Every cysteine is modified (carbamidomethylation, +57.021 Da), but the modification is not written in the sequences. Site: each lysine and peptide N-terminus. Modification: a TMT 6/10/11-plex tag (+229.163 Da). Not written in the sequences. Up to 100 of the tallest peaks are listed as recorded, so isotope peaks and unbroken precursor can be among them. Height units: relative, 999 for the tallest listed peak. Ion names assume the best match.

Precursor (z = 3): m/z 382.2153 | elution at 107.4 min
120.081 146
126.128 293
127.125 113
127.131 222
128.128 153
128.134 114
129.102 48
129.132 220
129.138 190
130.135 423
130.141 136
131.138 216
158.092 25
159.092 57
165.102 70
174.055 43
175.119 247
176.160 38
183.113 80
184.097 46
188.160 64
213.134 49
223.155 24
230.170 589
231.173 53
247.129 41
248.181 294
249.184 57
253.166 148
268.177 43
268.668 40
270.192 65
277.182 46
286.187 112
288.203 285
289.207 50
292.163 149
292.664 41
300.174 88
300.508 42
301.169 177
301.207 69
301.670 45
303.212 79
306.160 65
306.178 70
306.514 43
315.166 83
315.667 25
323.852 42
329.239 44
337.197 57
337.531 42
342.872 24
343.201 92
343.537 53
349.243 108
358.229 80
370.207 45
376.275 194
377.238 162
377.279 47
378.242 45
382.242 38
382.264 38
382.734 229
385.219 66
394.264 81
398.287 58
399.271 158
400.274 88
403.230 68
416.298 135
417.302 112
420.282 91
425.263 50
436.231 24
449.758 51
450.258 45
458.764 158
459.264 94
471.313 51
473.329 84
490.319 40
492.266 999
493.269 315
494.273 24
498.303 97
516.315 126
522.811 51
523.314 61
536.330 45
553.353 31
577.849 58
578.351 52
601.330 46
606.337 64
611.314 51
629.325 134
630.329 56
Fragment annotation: y1 = 175.119; y3 = 403.230; y4 = 516.315; b1 = 377.238; b2 = 492.266; b3 = 629.325; b3^2 = 315.166; b5^2 = 436.231; y1-NH3 = 158.092; y3-H2O = 385.219; y4-H2O = 498.303; b3-H2O = 611.314; b3-H2O^2 = 306.160; a1 = 349.243; a3 = 601.330; Imm-F = 120.081; intact tag = 230.170; reporter ion = 126.128; reporter ion = 127.125; reporter ion = 127.131; reporter ion = 128.128; reporter ion = 128.134; reporter ion = 129.132; reporter ion = 129.138; reporter ion = 130.135; reporter ion = 130.141; reporter ion = 131.138; intact tag M+1 = 231.173; b3^2 M+1 = 315.667; b1 M+1 = 378.242; b2 M+1 = 493.269; b2 M+2 = 494.273; b3 M+1 = 630.329
Suggested sequence: FDHIEVR [possible]; or FDHLEVR [possible]

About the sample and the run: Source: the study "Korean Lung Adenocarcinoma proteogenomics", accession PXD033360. Sample species: Homo sapiens. Sample details: material: lung tissue; clinical group: never-smoker lung adenocarcinoma without EGFR or ALK alteration; extract: tryptic peptides, high-pH reversed-phase fraction, global proteome; fraction: 11. The digesting enzyme was trypsin. Instrument: Q Exactive (fragmentation by HCD).